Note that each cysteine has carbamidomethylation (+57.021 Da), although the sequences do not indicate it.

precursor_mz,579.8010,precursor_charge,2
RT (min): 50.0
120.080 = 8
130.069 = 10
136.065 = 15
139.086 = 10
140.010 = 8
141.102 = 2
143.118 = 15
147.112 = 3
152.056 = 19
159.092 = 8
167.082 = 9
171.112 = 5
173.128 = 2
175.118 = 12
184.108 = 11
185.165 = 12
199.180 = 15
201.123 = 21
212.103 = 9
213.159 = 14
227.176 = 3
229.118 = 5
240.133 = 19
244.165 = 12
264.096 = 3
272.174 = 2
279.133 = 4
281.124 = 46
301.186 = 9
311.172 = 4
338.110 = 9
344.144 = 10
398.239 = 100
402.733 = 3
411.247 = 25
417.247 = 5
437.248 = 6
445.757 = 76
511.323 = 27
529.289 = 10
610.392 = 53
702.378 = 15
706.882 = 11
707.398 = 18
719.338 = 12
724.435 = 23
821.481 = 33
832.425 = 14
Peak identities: y1 (147.11) | y2 (244.17) | y3 (301.19) | y4 (398.24) | y5 (511.32) | y6 (610.39) | y7 (724.44) | y8 (821.48) | y8++ (411.25) | b2 (171.11) | b3 (338.11) | y8-NH3++ (402.73) | y9-H3PO4++ (445.76) | b3-H3PO4 (240.13) | a2 (143.12) | int(PN-CO) (184.11) | int(VL-CO) (185.17) | int(PN) (212.10) | int(VL) (213.16) | int(PNV) (311.17)
Match: GLS(ph)PNVLPGPK - 0.99
Theoretical neutral mass: 1157.5846 Da; Backbone bonds with an ion: 9 of 10; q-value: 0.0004; Protein match: Dachshund homolog 1 (DACH1, Q9UI36); Position in protein: 545-555; Species: Homo sapiens; Residues the ladder does not order: G1-L2

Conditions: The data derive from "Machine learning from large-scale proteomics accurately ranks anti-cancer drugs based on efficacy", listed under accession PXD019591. The analysed material came from Homo sapiens. Recorded for this sample: material: cancer cell line. Peptides were generated by digestion with trypsin. Data were collected on Q Exactive Plus.